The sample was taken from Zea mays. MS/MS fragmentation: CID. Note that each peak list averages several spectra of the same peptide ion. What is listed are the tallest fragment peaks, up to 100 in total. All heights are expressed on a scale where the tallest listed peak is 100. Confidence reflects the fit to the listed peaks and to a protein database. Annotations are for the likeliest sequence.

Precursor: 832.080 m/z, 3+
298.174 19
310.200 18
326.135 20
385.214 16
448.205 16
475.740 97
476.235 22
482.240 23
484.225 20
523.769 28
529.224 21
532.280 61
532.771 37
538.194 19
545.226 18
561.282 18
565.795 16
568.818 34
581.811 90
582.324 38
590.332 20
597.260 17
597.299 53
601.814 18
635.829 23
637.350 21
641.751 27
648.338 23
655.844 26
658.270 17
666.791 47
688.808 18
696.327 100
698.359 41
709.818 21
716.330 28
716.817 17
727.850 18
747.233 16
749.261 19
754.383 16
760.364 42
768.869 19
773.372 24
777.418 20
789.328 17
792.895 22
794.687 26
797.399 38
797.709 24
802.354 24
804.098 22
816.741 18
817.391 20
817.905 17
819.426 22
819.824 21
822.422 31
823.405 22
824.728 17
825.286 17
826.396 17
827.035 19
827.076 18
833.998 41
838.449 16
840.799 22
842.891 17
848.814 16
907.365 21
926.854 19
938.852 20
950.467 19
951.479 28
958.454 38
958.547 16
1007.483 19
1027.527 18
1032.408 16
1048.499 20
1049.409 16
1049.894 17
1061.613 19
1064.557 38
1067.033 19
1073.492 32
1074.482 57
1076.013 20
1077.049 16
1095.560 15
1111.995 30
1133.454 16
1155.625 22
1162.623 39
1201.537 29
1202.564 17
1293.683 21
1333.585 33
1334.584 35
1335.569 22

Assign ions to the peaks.
482.240 y4+ | 597.260 y5+ +D | 696.327 y6+ +V | 958.454 y8+ +YV | 1073.492 y9+ +D | 1201.537 y10+ +Q | 666.791 y11++ +M | 716.330 y12++ +V | 597.299 b6+ | 822.422 b8+ +PQ | 950.467 b9+ +Q | 475.740 b9++ | 532.280 b10++ +L | 1162.623 b11+ +V | 581.811 b11++ | 768.869 b14++ +MQD | 658.270 y11-NH3++ | 523.769 b10-NH3++ | 760.364 b14-NH3++ | 826.396 parent-NH3+++ | 538.194 internal MQDY | 476.235 b9++ M+1

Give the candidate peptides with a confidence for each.
ALGHAFPQQLVMQDYVVDGFMK
Confidence: 0.99

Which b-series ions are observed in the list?
b6, b8, b9, b10, b11 and b14.